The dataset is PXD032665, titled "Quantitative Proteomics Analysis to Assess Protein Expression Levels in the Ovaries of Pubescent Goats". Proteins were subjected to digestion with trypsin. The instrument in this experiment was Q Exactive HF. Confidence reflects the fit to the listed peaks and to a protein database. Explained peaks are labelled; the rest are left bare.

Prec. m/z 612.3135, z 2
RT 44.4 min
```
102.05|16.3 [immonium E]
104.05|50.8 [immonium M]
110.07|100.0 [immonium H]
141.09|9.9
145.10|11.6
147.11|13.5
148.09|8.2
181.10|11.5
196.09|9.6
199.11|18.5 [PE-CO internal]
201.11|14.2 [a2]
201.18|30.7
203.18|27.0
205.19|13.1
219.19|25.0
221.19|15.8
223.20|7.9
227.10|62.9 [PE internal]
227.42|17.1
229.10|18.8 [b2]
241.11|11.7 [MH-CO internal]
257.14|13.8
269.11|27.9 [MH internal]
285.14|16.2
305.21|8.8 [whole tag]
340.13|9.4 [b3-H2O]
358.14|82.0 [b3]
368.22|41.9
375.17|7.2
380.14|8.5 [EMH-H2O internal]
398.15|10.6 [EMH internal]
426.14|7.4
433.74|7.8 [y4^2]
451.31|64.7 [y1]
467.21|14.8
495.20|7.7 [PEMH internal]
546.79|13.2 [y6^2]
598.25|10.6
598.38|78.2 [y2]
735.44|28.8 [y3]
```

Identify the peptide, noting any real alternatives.
MPEMHFK(itraq8), confident

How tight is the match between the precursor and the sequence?
The calculated m/z is 612.3145, so the error is -1.7 ppm.

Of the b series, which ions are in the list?
b2 and b3.

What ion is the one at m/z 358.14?
For m/z 358.14, the assignment is b3: the first 3 residues (MPE), charge 1+.

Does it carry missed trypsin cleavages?
Count: 0.